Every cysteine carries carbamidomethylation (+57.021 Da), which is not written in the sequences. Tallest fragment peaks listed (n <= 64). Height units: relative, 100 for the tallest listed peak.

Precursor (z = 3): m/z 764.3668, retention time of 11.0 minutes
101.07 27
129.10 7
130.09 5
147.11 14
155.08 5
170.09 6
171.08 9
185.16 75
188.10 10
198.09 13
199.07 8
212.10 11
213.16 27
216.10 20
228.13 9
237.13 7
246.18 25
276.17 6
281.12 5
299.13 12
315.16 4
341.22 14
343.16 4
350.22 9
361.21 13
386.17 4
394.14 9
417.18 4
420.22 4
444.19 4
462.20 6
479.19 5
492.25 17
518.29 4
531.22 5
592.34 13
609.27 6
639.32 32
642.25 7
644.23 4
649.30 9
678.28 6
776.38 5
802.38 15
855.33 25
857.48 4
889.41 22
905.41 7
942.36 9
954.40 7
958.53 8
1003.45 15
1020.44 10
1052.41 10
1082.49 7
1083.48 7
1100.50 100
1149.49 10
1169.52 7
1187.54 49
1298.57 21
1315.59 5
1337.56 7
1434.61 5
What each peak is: 592.34 b5, 1149.49 y9, 1020.44 y8, 350.22 b3, 237.13 b2, 1337.56 y11, 905.41 y7, 276.17 y2, 776.38 y6, 1434.61 y12, 857.48 b8, 315.16 y5-H2O++, 518.29 y4
Candidates, best first:
* VHLLEPPAPGMEDEEELETR - 0.90
Modifications: none
Calculated mass: 2290.0787 Da
Backbone bonds with an ion: 11 of 19
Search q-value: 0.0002
Precursor neutral mass: 2290.079 Da

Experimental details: Digestion protease: trypsin. The mass spectrometer used for acquisition was Orbitrap Fusion Lumos.